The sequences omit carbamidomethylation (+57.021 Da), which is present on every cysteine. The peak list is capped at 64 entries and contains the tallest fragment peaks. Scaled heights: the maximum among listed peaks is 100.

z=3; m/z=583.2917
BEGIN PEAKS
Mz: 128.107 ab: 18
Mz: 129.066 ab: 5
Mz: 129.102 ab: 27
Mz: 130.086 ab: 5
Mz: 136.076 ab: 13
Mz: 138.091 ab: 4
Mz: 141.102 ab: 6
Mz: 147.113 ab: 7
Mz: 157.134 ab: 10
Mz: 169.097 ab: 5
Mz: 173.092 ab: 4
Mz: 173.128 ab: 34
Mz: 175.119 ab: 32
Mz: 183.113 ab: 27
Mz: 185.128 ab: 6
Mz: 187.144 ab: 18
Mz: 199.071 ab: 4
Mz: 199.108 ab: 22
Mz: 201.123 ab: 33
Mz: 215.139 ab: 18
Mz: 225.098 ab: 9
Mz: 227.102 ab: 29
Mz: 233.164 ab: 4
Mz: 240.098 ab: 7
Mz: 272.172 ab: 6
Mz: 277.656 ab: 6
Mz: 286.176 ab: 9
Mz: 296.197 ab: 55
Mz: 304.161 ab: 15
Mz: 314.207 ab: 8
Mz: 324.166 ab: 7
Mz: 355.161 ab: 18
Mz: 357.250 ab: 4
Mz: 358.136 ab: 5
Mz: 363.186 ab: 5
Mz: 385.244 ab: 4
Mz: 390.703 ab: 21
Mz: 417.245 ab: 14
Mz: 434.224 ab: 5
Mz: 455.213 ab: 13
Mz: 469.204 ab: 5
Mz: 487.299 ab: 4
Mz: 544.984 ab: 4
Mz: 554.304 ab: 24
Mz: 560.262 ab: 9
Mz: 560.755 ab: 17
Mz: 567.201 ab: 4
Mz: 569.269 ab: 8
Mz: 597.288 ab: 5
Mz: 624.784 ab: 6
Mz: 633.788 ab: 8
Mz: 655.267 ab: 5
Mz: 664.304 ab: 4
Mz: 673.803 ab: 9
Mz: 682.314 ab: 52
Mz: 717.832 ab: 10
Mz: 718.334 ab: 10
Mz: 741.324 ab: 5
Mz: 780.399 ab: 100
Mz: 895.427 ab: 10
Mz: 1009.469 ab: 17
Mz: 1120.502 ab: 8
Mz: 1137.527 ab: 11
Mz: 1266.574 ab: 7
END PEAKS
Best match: VTLAPEQNDPEHIER (confidence 0.99)
PTMs: none
Molecular formula: C74H118N22O27
Calculated mass: 1746.8537 Da
Explained intensity: 80%
Bonds covered: 12 of 14
From protein: N-acetylglucosamine-6-phosphate deacetylase (nagA, B6EHL5)
Protein's organism: Aliivibrio salmonicida
Neutral mass: 1746.853 Da
Residues whose order the peaks leave open: V1-T2, P10-E11
Peak annotations:
* 141.102 = int(AP-CO)
* 157.134 = int(LA-CO)
* 169.097 = int(AP)
* 173.128 = a2
* 175.119 = y1
* 183.113 = b2-H2O
* 185.128 = int(LA)
* 187.144 = int(TL-CO)
* 199.108 = int(PE-CO)
* 201.123 = b2
* 215.139 = int(TL)
* 227.102 = int(PE)
* 277.656 = y4 2+
* 286.176 = int(TLA)
* 296.197 = b3-H2O
* 304.161 = y2
* 314.207 = b3
* 355.161 = int(PEQ)
* 357.250 = a4
* 358.136 = int(QND)
* 385.244 = b4
* 390.703 = y6 2+
* 417.245 = y3
* 469.204 = int(PEQN)
* 554.304 = y4
* 560.262 = y9-H2O 2+
* 560.755 = y9-NH3 2+
* 569.269 = y9 2+
* 624.784 = y10-H2O 2+
* 633.788 = y10 2+
* 673.803 = y11-NH3 2+
* 682.314 = y11 2+
* 717.832 = y12 2+
* 718.334 = y12 2+ isotope
* 780.399 = y6
* 895.427 = y7
* 1009.469 = y8
* 1120.502 = y9-NH3
* 1137.527 = y9
* 1266.574 = y10
Another precursor seems to contribute: SHVASMSEGDFYASEK (3+, m/z 582.26): y1 147.113, b2 225.098, b3 324.166, y3 363.186, y4 434.224, y5 597.288

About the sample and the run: This sample is of Aliivibrio salmonicida LFI1238 origin. Recorded for this sample: strain: LFI1238; medium: minimal medium with 1% beta-chitin as sole carbon source; time: mid-exponential phase. Protein cleavage by trypsin. MS2 spectra: HCD, acquired on Q Exactive.